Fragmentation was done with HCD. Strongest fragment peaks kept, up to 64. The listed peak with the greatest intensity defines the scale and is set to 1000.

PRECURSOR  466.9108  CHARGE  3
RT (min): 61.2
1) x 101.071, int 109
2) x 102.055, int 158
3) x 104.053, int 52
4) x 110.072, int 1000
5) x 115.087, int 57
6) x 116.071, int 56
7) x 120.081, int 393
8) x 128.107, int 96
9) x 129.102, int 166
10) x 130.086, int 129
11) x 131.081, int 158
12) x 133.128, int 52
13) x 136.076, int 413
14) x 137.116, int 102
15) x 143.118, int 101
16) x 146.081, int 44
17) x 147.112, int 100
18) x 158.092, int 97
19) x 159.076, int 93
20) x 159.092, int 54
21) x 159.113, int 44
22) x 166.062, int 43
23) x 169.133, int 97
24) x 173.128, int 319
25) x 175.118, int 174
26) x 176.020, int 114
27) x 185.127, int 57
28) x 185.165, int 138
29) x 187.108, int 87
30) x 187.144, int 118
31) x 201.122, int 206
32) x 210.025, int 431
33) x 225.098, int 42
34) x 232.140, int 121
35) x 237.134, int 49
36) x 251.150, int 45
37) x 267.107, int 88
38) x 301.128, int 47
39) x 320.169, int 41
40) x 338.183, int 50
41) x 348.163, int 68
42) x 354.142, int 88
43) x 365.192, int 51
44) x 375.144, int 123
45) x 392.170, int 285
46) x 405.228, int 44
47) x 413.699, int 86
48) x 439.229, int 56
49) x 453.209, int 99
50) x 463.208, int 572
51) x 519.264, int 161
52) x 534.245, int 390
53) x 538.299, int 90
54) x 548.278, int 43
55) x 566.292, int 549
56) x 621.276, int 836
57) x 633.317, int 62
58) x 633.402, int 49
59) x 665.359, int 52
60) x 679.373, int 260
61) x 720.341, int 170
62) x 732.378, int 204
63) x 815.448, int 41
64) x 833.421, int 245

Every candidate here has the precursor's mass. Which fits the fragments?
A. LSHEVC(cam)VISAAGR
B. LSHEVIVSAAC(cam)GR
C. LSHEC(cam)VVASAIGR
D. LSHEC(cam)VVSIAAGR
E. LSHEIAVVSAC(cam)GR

Answer: B, LSHEVIVSAAC(cam)GR. Matching b and y ions: 6 for A, 12 for B, 4 for C, 4 for D and 6 for E.

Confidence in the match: very high, 99%
Annotation:
| m/z | ion |
|---|---|
| 102.06 | E immonium |
| 110.07 | H immonium |
| 131.08 | internal SA-CO |
| 158.09 | y1-NH3+ |
| 159.08 | internal SA |
| 159.11 | internal VS-CO |
| 173.13 | a2+ |
| 175.12 | y1+ |
| 187.11 | internal VS |
| 201.12 | b2+ |
| 225.10 | internal SH |
| 232.14 | y2+ |
| 267.11 | internal HE |
| 320.17 | b3-H2O+ |
| 338.18 | b3+ |
| 354.14 | internal SHE |
| 375.14 | y3-NH3+ |
| 392.17 | y3+ |
| 453.21 | internal SHEV |
| 463.21 | y4+ |
| 534.25 | y5+ |
| 538.30 | a5+ |
| 548.28 | b5-H2O+ |
| 566.29 | b5+ |
| 621.28 | y6+ |
| 679.37 | b6+ |
| 720.34 | y7+ |
| 833.42 | y8+ |